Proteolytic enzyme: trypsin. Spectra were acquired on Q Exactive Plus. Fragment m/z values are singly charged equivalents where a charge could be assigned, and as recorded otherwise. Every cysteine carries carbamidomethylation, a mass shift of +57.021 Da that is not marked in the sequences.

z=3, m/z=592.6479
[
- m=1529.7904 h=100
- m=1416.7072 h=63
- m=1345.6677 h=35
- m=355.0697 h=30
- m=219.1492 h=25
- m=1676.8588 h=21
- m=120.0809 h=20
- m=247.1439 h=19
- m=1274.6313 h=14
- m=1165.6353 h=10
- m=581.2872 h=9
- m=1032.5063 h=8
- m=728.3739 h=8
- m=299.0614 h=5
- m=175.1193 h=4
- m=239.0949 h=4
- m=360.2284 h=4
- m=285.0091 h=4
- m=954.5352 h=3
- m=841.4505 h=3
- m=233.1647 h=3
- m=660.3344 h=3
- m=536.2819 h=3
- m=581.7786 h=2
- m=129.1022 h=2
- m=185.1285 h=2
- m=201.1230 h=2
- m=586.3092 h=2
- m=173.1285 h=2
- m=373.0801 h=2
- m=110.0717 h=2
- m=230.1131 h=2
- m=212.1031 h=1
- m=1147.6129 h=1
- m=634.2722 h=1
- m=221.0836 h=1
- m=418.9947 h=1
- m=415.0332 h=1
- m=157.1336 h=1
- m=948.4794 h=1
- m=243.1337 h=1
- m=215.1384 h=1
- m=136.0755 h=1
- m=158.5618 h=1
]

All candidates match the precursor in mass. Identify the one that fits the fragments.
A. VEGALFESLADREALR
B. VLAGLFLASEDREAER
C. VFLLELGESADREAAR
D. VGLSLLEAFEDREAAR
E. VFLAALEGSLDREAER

Answer E: VFLAALEGSLDREAER. Number of matched b and y ions: 2 for A, 3 for B, 6 for C, 2 for D and 9 for E.

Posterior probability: 99%
Fragment annotation:
  175.1193 y1
  1032.5063 y9
  1274.6313 y11
  1345.6677 y12
  1416.7072 y13
  1529.7904 y14
  1676.8588 y15
  247.1439 b2
  360.2284 b3
  728.3739 b14-NH3²⁺
  219.1492 a2
  157.1336 int LA-CO
  173.1285 int SL-CO
  185.1285 int LA
  201.1230 int SL
  215.1384 int LE-CO
  243.1337 int LE
  120.0809 immonium F